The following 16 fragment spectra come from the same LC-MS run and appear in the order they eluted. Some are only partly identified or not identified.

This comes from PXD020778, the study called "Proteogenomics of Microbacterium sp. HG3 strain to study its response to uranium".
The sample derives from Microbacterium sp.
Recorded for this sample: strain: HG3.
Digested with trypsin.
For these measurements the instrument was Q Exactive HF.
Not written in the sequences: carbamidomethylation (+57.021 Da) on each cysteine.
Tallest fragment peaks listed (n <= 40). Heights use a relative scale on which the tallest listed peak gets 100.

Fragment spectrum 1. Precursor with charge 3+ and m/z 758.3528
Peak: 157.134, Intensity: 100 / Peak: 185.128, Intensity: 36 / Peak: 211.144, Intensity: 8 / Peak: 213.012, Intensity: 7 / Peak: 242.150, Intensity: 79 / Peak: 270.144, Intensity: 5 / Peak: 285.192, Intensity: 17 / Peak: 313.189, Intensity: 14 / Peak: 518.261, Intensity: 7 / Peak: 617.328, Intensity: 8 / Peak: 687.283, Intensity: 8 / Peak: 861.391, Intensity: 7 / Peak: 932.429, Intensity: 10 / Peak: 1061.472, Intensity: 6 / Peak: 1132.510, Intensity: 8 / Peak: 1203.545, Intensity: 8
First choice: AIGAPGHEEHAAAEAEDVNQEK
Match confidence: 0.90
Close rivals: n/a
Explained peaks: y4 518.261, y5 617.328, y7 861.391, y8 932.429, y9 1061.472, y10 1132.510, y11 1203.545, b2 185.128, b3 242.150, b4 313.189, a2 157.134, a4 285.192, internal PGHEEH 687.283

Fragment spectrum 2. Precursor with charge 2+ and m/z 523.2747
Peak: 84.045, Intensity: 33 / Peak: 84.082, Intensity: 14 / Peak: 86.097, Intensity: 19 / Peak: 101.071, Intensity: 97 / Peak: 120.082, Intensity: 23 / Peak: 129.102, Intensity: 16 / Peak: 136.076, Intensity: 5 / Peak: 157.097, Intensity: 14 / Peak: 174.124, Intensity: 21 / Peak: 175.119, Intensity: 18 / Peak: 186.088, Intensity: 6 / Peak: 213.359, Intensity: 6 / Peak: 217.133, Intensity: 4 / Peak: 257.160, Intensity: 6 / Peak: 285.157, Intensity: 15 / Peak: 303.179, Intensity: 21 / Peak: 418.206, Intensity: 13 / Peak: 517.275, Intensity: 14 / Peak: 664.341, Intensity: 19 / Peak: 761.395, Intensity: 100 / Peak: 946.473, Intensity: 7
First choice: VGQPFVN[+0.9840]QR
Match confidence: 0.95
Close rivals: VGQPFVNQ[+0.9840]R, 0.05
Same sequence; the site is what is uncertain.
Explained peaks for the first candidate: y1 175.119, y2 303.179, y3 418.206, y4 517.275, y5 664.341, y6 761.395, y8 946.473, b2 157.097, b3 285.157, a2 129.102, a3 257.160, internal GQ 186.088, imm Q-NH3 84.045, imm Q 101.071, imm F 120.082

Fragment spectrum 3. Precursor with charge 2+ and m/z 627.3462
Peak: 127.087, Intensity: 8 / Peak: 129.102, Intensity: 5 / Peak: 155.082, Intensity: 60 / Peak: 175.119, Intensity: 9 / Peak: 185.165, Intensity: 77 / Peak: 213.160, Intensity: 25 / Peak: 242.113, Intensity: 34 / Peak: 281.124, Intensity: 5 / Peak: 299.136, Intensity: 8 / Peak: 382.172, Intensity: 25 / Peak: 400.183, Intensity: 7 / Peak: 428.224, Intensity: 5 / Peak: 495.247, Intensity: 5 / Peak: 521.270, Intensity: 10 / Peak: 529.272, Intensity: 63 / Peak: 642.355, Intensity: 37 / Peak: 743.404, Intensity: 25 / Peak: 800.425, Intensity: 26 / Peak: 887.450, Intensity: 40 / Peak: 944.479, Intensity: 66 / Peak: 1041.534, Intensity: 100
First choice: IVPGSGTITVN[-17.0265]GR
Match confidence: 0.60
Close rivals: LVPGSGTITVN[-17.0265]GR, 0.15; another sequence or form, 0.25
I/L variants: identical fragment masses.
Explained peaks for the first candidate: y1 175.119, y4 428.224, y5 529.272, y6 642.355, y7 743.404, y8 800.425, y9 887.450, y10 944.479, y11 1041.534, y11++ 521.270, b2 213.160, a2 185.165, internal PG-CO 127.087, internal PG 155.082, internal PGS 242.113, internal PGSG 299.136, internal PGSGT 400.183

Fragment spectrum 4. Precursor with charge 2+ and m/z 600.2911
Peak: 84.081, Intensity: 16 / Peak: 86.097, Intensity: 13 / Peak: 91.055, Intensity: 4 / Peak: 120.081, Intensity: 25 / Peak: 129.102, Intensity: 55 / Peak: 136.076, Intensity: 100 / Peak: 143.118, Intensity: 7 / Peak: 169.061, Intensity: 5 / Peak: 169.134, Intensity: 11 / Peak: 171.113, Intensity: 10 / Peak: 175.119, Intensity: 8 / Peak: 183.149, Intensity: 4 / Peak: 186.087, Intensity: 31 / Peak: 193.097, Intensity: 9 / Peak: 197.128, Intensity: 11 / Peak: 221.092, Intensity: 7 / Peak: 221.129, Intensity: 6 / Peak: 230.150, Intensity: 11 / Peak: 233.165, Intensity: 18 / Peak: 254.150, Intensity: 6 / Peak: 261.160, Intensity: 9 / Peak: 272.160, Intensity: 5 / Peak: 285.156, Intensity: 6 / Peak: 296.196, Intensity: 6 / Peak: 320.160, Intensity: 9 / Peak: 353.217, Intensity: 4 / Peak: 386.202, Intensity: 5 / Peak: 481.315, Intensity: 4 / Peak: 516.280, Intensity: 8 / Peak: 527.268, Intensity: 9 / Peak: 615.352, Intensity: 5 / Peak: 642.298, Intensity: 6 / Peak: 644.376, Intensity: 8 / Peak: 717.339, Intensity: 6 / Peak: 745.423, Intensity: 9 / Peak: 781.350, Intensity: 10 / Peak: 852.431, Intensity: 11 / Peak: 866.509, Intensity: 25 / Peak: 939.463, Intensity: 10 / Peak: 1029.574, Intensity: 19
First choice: VATFPFM[+15.9949]AN[+0.9840]GK
Match confidence: 0.35
Close rivals: another sequence or form, 0.65
Explained peaks: y7 781.350, b2 171.113, b3 272.160, b5 516.280, y1-H2O 129.102, b3-H2O 254.150, a2 143.118, imm K-NH3 84.081, imm F 120.081

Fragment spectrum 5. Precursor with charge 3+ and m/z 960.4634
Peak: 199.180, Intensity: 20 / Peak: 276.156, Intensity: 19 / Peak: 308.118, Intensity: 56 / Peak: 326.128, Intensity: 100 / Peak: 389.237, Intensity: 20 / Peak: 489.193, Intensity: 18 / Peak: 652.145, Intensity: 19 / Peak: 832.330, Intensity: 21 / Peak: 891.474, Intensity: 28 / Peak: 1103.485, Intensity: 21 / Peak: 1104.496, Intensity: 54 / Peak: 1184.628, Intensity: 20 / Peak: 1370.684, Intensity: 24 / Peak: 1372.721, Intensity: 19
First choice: GMHYEDVSALYAAVGEGHVSTQSVLEK picked at isotope +2
Match confidence: 0.90
Close rivals: n/a
Explained peaks: y2 276.156, y3 389.237, y8 891.474, y11 1184.628, y13 1370.684, b3 326.128, b4 489.193, b7 832.330, b10 1103.485, b3-H2O 308.118, b10 M+1 1104.496

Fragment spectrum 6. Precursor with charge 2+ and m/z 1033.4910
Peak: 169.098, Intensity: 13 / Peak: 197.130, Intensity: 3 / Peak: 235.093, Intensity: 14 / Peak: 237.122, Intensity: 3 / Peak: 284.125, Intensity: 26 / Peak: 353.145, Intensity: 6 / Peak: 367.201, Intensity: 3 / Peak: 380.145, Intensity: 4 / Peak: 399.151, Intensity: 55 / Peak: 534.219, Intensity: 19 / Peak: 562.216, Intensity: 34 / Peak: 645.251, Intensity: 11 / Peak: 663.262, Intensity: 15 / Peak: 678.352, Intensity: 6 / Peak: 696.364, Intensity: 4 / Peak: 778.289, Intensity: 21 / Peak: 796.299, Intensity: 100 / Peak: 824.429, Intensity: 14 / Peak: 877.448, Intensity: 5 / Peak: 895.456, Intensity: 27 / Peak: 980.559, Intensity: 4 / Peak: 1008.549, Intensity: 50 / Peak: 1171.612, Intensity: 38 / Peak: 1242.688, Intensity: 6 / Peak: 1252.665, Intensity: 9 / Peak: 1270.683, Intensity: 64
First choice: GHSITSLQAIYVPADDYTD
Match confidence: 0.90
Close rivals: n/a
Explained peaks: y2 235.093, y7 796.299, b7 696.364, b8 824.429, b9 895.456, b10 1008.549, b11 1171.612, b12 1270.683, y3-H2O 380.145, y7-H2O 778.289, b7-H2O 678.352, b9-H2O 877.448, b12-H2O 1252.665, a10 980.559, a12 1242.688, internal PA 169.098, internal VP 197.130, internal PAD 284.125, internal PADD 399.151, internal PADDY 562.216, internal PADDYT 663.262

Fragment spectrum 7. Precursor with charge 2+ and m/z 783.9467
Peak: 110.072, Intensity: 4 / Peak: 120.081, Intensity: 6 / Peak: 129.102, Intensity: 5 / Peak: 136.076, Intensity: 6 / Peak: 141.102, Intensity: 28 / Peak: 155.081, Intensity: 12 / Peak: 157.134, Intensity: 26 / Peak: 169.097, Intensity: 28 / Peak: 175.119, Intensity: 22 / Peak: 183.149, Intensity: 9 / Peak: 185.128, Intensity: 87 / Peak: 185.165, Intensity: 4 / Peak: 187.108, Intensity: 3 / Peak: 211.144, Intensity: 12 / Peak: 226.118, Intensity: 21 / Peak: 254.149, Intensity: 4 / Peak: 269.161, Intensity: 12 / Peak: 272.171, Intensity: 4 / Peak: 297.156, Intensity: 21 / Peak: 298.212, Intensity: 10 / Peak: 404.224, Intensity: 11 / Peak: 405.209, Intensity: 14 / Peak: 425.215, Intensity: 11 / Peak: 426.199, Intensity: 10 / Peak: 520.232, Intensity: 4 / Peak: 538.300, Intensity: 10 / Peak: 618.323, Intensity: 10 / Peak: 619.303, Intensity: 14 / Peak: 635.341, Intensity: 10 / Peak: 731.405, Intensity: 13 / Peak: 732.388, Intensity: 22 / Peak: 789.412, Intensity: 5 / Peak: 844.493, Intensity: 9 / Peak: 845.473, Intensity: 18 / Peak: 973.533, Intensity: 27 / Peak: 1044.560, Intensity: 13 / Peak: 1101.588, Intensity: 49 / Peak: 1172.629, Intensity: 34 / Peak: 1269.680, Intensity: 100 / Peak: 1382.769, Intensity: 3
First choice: IALPAGAQLIVDTQ[+0.9840]R
Match confidence: 0.65
Close rivals: LALPAGAQLIVDTQ[+0.9840]R, 0.30
I/L variants: identical fragment masses.
Explained peaks for the first candidate: y1 175.119, y3 405.209, y4 520.232, y5 619.303, y6 732.388, y7 845.473, y8 973.533, y9 1044.560, y10 1101.588, y11 1172.629, y12 1269.680, y12++ 635.341, y13 1382.769, b2 185.128, b3 298.212, a2 157.134, internal PA-CO 141.102, internal PA 169.097, internal LP-CO 183.149, internal LP 211.144, internal PAG 226.118, internal PAGA 297.156, internal PAGAQ 425.215, internal PAGAQL 538.300

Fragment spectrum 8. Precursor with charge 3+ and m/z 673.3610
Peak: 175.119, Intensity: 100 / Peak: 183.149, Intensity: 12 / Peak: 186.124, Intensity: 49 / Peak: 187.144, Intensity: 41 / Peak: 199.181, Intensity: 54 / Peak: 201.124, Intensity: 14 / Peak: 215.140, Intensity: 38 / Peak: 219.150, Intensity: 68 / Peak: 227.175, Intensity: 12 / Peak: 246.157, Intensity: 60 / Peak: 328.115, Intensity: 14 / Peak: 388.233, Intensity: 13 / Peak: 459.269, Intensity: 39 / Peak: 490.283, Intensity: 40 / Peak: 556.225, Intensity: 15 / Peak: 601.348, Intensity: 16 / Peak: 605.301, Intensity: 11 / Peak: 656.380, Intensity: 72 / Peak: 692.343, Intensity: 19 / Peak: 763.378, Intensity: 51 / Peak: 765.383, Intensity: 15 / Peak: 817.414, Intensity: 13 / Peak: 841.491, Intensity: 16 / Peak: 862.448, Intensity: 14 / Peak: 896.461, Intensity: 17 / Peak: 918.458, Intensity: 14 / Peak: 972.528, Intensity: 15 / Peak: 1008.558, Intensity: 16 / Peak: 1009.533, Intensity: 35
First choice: LLDGGRPDAIFVASDLMAR picked at isotope +1
Match confidence: 0.99
Close rivals: n/a
Explained peaks: y1 175.119, y2 246.157, y4 490.283, y5 605.301, y6 692.343, y7 763.378, y8 862.448, b2 227.175, b10 1008.558, a2 199.181

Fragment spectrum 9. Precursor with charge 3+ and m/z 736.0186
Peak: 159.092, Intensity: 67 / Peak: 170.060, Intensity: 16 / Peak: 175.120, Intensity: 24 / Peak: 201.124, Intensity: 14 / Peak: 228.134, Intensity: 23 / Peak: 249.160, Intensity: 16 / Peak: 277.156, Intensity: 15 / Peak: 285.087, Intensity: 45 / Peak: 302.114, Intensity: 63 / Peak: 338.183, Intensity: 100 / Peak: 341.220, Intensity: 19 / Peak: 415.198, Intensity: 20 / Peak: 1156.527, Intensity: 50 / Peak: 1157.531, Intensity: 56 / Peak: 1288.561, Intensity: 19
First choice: WDLYVQIMPYDEAKDYR picked at isotope +1
Match confidence: 0.90
Close rivals: n/a
Explained peaks: y1 175.120, y2 338.183, y9 1156.527, b2 302.114, b3 415.198, internal VQ 228.134, internal LY-CO 249.160, internal LY 277.156, internal VQI 341.220, imm W 159.092, y9 M+1 1157.531

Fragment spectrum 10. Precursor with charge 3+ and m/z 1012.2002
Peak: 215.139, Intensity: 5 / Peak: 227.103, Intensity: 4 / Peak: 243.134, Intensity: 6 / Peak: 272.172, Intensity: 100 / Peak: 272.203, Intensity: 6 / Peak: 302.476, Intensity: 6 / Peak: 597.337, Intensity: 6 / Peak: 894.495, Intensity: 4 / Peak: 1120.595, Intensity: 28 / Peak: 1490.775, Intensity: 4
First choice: ELTPGAWIHGENALGGPVLPEPTVPLDPR picked at isotope +2
Match confidence: 0.50
Close rivals: ELTPGAWIHGEN[+0.9840]ALGGPVLPEPTVPLDPR picked at isotope +1, 0.10; another sequence or form, 0.40
The extra dalton could be deamidation or an isotope peak.
Explained peaks for the first candidate: y2 272.172, y5 597.337, y8 894.495, y10 1120.595, b2 243.134, a2 215.139, internal PE 227.103

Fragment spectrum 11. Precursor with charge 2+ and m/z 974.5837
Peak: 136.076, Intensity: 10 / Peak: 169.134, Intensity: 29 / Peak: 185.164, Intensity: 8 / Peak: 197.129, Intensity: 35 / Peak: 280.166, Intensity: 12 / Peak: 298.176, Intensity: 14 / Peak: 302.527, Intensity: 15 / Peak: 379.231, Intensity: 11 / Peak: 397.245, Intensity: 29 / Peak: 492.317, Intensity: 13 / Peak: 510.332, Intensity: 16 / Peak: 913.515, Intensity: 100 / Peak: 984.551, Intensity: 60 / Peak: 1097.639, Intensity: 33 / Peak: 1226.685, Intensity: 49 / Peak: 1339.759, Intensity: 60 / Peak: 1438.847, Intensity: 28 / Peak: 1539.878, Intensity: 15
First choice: LVPVTVIELAPN[+0.9840]VVTQVR
Match confidence: 0.50
Close rivals: LVPVTVIELAPNVVTQ[+0.9840]VR, 0.35; another sequence or form, 0.15
Same sequence; the site is what is uncertain.
Explained peaks for the first candidate: y8 913.515, y9 984.551, y10 1097.639, y11 1226.685, y12 1339.759, y13 1438.847, y14 1539.878, b5 510.332, b5-H2O 492.317, a2 185.164, internal VP-CO 169.134, internal VP 197.129, internal PVT-H2O 280.166, internal PVT 298.176, internal VPVT 397.245

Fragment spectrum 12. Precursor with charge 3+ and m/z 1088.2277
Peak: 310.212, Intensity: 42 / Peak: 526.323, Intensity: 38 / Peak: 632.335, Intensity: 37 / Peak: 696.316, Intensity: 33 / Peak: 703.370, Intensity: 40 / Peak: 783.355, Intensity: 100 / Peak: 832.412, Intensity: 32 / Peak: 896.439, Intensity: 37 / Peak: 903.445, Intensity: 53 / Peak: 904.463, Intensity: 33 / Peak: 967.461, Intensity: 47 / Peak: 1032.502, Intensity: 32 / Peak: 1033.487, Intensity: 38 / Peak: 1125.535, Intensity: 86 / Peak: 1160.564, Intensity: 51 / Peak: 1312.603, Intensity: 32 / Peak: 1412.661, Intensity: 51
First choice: ITLYPSQGHSAGPFSALFLLQEAEASEQLR picked at isotope +2
Match confidence: 0.60
Close rivals: another sequence or form, 0.40
Explained peaks: y5 632.335, y6 703.370, y7 832.412, y8 903.445, y9 1032.502, y10 1160.564, b3-H2O 310.212

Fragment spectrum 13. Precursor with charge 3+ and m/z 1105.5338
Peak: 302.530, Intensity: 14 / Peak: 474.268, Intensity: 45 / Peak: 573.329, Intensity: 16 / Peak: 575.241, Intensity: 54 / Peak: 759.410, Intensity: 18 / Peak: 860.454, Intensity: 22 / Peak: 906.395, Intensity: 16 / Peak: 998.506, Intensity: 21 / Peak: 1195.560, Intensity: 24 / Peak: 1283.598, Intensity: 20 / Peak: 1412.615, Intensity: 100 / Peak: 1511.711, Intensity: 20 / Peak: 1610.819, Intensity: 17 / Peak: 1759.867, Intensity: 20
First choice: TGITQALETTPFSQ[+0.9840]DVIVGCGDYTWVGLER
Match confidence: 0.30
Close rivals: TGITQALETTPFSQDVIVGCGDYTWVGLER picked at isotope +1, 0.25; TGITQ[+0.9840]ALETTPFSQDVIVGCGDYTWVGLER, 0.05; another sequence or form, 0.40
The extra dalton could be deamidation or an isotope peak.
Explained peaks for the first candidate: y4 474.268, y5 573.329, y6 759.410, y7 860.454, y10 1195.560, y12 1412.615, y13 1511.711, b10-H2O 998.506

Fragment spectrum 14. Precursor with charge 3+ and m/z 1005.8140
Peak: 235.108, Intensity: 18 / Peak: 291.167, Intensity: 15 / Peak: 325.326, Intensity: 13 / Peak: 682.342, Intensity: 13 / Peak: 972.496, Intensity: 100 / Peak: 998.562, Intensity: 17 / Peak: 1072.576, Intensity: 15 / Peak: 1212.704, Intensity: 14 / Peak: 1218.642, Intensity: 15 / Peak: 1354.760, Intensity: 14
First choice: MGFHGWDTAELSFTDVFVPDENLISGK picked at isotope +3
Match confidence: 0.60
Close rivals: another sequence or form, 0.40
Explained peaks: y3 291.167, y9 972.496, y11 1218.642, internal SF 235.108, internal PDENLI 682.342

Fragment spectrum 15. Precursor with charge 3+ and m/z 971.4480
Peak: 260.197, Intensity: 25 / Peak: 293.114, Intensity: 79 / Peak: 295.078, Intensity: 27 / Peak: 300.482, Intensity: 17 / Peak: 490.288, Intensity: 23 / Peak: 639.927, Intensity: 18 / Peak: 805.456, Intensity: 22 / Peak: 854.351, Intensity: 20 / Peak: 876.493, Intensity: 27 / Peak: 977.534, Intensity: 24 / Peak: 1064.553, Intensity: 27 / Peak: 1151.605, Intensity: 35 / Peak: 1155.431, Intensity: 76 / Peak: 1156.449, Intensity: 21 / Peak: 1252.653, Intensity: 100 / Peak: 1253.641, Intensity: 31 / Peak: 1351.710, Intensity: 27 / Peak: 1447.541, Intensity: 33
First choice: MMPEYGLDSEYELVTSSTAAMLTELK picked at isotope +3
Match confidence: 0.90
Close rivals: n/a
Explained peaks: y2 260.197, y4 490.288, y7 805.456, y8 876.493, y9 977.534, y10 1064.553, y11 1151.605, y12 1252.653, y13 1351.710, internal EY 293.114

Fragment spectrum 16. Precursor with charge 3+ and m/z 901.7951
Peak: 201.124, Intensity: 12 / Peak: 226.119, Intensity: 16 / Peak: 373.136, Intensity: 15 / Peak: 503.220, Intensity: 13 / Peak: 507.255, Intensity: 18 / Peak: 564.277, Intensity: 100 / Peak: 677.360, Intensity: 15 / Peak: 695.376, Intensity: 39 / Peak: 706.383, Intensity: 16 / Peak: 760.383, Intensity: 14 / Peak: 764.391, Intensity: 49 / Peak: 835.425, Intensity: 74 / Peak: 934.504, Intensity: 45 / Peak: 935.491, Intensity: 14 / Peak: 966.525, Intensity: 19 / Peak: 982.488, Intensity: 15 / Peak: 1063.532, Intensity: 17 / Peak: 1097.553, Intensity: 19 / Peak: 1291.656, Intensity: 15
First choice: IAADPQVSALMWGAEDLVASLGGTSSR picked at isotope +1
Match confidence: 0.90
Close rivals: n/a
Explained peaks: y5 507.255, y6 564.277, y7 677.360, y8 764.391, y9 835.425, y10 934.504, y13 1291.656, b7 695.376, b10 966.525, internal SL 201.124, internal PQ 226.119, internal GAED 373.136